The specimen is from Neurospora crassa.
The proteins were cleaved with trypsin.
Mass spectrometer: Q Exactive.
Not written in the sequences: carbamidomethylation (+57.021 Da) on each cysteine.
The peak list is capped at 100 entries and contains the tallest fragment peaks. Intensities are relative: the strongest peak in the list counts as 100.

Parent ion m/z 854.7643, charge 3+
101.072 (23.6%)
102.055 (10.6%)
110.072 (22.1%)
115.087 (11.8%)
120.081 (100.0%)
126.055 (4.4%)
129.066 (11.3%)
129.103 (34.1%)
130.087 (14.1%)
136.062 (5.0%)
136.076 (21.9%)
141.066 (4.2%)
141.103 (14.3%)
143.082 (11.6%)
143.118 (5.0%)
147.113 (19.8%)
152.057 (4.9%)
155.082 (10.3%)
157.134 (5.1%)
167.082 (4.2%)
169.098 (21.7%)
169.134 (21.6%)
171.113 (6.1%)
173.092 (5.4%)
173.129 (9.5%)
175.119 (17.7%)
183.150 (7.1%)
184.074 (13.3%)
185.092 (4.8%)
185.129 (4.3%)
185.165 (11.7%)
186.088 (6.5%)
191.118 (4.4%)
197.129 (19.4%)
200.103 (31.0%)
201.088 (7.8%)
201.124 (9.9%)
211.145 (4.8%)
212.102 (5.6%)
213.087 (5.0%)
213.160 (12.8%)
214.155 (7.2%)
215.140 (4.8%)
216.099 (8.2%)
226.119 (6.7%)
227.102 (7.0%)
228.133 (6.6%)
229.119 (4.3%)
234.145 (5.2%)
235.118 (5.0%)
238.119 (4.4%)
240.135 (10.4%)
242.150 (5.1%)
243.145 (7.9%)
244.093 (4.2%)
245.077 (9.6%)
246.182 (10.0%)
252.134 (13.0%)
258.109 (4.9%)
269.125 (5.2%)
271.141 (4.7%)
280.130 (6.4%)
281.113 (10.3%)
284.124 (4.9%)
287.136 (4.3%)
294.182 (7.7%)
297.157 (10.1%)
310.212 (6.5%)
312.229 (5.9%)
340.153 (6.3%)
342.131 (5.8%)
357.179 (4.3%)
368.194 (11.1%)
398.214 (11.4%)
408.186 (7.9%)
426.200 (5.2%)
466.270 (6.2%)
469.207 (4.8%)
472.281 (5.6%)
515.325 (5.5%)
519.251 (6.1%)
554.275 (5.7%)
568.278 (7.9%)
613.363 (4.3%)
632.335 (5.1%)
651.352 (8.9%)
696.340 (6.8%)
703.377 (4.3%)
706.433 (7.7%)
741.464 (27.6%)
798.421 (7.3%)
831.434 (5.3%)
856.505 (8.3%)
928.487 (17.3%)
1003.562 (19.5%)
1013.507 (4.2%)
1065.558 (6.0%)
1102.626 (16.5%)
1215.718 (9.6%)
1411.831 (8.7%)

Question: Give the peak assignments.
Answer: y_1 = 147.113; y_2 = 246.182; y_4 = 472.281; y_6 = 741.464; y_7 = 856.505; y_8 = 1003.562; y_9 = 1102.626; y_10 = 1215.718; y_12 = 1411.831; y_12++ = 706.433; b_2 = 143.082; b_3 = 200.103; b_4 = 271.141; y_1-H2O = 129.103; y_1-NH3 = 130.087; y_4-NH3++ = 228.133; b_6-H3PO4 = 469.207; b_7-H3PO4 = 568.278; b_8-H3PO4 = 696.340; a_2 = 115.087; a_4 = 243.145; internal GAE = 258.109; internal PVL = 310.212; internal VLV = 312.229; internal DEP = 342.131; internal QID = 357.179; immonium Q = 101.072; immonium E = 102.055; immonium F = 120.081

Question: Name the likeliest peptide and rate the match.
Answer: {"AAGAES[Phospho]VQIDEPVLVFDLRPEVK": 0.99}